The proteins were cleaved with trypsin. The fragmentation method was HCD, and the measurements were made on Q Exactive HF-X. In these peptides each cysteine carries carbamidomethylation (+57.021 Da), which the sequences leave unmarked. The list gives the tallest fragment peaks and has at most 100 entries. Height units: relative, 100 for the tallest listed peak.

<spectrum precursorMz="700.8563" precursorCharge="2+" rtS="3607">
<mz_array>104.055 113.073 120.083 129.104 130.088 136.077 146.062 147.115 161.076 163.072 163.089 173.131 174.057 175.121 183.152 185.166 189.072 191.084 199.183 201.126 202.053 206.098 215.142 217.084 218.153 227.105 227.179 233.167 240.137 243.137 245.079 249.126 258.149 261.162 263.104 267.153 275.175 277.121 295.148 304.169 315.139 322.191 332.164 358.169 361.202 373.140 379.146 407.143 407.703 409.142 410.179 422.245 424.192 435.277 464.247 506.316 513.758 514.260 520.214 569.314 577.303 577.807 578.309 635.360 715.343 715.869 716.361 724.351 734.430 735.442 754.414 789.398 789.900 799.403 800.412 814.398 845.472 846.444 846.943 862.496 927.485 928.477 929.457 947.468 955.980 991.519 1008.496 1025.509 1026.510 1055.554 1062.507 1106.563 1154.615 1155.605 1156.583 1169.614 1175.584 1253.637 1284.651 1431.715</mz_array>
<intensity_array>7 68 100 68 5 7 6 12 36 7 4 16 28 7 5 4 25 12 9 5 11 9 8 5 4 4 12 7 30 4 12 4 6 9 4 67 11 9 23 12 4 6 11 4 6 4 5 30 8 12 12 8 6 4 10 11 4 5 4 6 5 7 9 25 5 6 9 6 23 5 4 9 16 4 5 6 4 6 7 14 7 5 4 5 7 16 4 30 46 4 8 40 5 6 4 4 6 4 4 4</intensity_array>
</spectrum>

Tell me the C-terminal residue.
Arginine, written R.

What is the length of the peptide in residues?
11 residues in total.

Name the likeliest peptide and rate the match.
1. FFDEQVEALFR | 0.99

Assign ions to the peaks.
  120.083 Imm-F
  175.121 y1
  267.153 a2
  295.148 b2
  322.191 y2
  373.140 internal DEQ
  410.179 b3
  435.277 y3
  506.316 y4
  520.214 internal FDEQ
  635.360 y5
  734.430 y6
  845.472 y7-NH3
  862.496 y7
  1106.563 y9
  1253.637 y10
Probable second peptide in the scan: GM[+15.9949]WLFYEKPETEFFGAK (3+, m/z 699.34): y1 147.115, y2 218.153, y3 275.175, y4 422.245, y5 569.314, y9 1025.509